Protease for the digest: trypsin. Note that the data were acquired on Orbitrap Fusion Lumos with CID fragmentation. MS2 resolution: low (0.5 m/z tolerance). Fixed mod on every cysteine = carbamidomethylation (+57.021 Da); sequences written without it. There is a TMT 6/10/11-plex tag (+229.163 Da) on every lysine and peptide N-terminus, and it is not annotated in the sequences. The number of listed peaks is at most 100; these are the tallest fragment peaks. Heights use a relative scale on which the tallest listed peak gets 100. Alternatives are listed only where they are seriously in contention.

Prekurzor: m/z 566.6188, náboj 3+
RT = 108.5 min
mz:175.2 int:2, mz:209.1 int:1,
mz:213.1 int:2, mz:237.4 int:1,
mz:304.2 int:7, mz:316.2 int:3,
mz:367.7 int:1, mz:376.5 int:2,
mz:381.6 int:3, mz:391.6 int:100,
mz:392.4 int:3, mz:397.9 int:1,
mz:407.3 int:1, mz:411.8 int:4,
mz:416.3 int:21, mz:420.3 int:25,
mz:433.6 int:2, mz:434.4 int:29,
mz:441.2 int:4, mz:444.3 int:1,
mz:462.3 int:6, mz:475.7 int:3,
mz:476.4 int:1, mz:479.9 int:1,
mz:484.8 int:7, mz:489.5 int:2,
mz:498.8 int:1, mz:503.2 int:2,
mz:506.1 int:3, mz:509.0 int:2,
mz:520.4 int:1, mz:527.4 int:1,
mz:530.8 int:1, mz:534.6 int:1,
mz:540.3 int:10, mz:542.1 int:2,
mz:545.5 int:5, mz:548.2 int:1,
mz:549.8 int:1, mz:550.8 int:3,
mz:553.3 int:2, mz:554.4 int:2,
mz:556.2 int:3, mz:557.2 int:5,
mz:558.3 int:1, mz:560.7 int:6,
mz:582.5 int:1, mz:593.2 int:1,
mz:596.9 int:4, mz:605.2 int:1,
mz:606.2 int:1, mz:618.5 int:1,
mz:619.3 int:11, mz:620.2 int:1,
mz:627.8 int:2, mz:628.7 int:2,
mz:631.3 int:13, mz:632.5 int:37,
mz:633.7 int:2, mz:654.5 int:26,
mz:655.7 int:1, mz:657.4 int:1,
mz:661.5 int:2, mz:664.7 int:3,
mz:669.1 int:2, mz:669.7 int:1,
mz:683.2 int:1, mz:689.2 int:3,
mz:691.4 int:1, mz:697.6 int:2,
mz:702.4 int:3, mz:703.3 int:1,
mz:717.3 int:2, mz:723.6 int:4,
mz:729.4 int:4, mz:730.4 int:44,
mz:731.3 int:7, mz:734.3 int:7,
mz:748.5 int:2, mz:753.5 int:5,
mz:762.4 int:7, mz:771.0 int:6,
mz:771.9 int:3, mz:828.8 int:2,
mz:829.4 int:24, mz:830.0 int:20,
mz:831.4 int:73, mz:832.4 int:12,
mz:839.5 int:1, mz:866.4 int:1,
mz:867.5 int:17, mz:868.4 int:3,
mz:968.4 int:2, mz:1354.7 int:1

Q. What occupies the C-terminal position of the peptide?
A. The residue is arginine (R).

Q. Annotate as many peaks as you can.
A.
  175.2 y1
  304.2 y2
  506.1 y4
  619.3 y5
  734.3 y6
  831.4 y7
  416.3 y7++
  484.8 y8++
  631.3 b3
  730.4 b4
  867.5 b5
  434.4 b5++
  540.3 b7++
  596.9 b8++
  654.5 b9++
  762.4 b11++
  475.7 y8-H2O++
  753.5 b11-H2O++
  702.4 a4
  560.7 precursor-H2O+++
  620.2 y5 M+1
  731.3 b4 M+1
  832.4 y7 M+1
  868.4 b5 M+1

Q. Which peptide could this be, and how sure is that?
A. SWQVHPDIDSER (confident)

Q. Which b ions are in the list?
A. b3, b4, b5, b7, b8, b9 and b11.

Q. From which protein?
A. Peroxisomal acyl-coenzyme A oxidase 2 (Acox2, P97562), residues 15 to 26.

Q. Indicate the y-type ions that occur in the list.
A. y1, y2, y4, y5, y6, y7 and y8.